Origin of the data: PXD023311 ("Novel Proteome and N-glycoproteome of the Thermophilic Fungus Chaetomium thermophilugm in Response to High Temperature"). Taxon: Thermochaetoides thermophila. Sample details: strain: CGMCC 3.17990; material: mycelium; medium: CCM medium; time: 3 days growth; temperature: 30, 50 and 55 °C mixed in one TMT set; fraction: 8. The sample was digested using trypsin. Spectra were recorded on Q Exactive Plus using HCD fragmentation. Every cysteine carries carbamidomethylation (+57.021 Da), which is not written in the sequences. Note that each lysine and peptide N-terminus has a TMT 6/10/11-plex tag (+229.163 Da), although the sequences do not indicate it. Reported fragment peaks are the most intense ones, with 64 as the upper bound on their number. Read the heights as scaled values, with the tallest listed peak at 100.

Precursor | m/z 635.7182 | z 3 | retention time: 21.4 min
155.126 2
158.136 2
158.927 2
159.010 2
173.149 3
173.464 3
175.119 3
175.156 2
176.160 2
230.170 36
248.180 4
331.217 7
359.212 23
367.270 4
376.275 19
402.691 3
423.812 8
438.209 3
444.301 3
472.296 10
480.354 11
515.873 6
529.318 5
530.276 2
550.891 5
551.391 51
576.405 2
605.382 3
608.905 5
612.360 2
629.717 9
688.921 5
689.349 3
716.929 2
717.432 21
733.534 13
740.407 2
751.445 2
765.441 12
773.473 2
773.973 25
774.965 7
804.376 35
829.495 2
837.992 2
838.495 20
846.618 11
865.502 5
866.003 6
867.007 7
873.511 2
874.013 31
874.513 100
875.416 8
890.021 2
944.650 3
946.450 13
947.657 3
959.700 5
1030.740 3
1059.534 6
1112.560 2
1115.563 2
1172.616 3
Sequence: ELGCDAALLKK
Confidence: firm
Matched intensity: 59%; Cleavages seen: 10 of 10; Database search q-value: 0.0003; From protein: pyridoxal 5'-phosphate synthase (glutamine hydrolyzing) (CTHT_0037170, G0S7V9); Protein's organism: Chaetomium thermophilum
Ions assigned:
- 230.170: intact tag
- 331.217: a1+
- 359.212: b1+
- 367.270: y2++
- 376.275: y1+
- 423.812: y3++
- 444.301: a2+
- 472.296: b2+
- 480.354: y4++
- 515.873: y5++
- 529.318: b3+
- 551.391: y6++
- 608.905: y7++
- 629.717: precursor-H2O+++
- 688.921: y8++
- 689.349: b4+
- 717.432: y9++
- 733.534: y2+
- 765.441: b10++
- 773.973: y10++
- 804.376: b5+
- 846.618: y3+
- 875.416: b6+
- 946.450: b7+
- 959.700: y4+
- 1030.740: y5+
- 1059.534: b8+
- 1172.616: b9+